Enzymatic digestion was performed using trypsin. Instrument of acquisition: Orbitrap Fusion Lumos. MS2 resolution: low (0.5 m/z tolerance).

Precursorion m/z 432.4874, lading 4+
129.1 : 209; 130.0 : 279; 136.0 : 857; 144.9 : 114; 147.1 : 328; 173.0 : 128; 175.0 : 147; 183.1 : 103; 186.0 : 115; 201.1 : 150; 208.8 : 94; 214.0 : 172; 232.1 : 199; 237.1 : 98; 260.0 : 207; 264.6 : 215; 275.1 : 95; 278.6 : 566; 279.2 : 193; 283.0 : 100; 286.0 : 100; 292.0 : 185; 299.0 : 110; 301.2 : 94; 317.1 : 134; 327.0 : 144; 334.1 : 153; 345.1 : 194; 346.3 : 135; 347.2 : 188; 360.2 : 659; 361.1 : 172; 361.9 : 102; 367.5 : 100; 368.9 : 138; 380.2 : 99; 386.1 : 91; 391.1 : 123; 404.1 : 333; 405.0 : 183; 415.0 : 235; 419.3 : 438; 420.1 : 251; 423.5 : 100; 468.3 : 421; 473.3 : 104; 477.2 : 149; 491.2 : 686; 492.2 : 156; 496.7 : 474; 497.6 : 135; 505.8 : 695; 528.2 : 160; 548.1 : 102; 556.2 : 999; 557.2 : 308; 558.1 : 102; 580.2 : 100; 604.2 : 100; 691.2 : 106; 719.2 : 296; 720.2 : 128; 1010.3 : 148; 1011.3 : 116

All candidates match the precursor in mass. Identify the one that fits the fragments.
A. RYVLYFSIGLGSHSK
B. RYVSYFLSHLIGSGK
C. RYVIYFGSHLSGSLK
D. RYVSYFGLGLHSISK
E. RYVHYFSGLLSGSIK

The peptide is RYVHYFSGLLSGSIK (E).

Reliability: 99%
Fragment ions:
  147.1 y1
  260.0 y2
  347.2 y3
  404.1 y4
  491.2 y5
  604.2 y6
  419.3 b3
  556.2 b4
  278.6 b4^2
  719.2 b5
  360.2 b5^2
  477.2 b7^2
  1010.3 b8
  505.8 b8^2
  130.0 y1-NH3
  468.3 b7-H2O^2
  496.7 b8-H2O^2
  292.0 a2
  391.1 a3
  129.1 a1 or y1-H2O
  136.0 immonium Y
  492.2 y5 M+1
  557.2 b4 M+1
  720.2 b5 M+1
  1011.3 b8 M+1